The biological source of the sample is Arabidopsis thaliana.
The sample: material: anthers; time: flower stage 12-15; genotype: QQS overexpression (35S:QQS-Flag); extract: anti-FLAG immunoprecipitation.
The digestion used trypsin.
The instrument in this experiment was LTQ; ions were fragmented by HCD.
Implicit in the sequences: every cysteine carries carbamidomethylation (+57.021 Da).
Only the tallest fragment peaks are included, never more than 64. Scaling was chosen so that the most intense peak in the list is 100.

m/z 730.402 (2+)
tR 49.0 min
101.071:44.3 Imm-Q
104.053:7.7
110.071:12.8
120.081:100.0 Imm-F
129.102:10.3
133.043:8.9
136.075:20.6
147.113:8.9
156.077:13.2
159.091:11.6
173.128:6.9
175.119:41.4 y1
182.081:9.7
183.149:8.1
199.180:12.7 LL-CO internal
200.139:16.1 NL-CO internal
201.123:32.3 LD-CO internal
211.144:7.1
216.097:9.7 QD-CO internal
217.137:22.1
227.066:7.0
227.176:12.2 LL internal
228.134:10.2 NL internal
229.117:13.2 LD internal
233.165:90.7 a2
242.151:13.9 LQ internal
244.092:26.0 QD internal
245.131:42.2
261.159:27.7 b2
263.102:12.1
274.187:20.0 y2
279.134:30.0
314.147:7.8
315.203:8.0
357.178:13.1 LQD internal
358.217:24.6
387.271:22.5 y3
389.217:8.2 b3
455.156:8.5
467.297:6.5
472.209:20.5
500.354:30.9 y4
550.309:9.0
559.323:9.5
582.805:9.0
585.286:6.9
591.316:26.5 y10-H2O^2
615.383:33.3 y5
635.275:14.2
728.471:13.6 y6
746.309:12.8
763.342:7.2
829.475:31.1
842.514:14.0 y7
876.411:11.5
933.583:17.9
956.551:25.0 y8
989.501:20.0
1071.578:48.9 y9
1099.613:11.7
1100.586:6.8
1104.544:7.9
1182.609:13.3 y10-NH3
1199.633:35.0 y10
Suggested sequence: FLQDNNLDLLVR
Confidence: 0.99
PTMs: none | Formula: C65H106N18O20 | Intensity explained: 61% | Cleavages seen: 10 of 11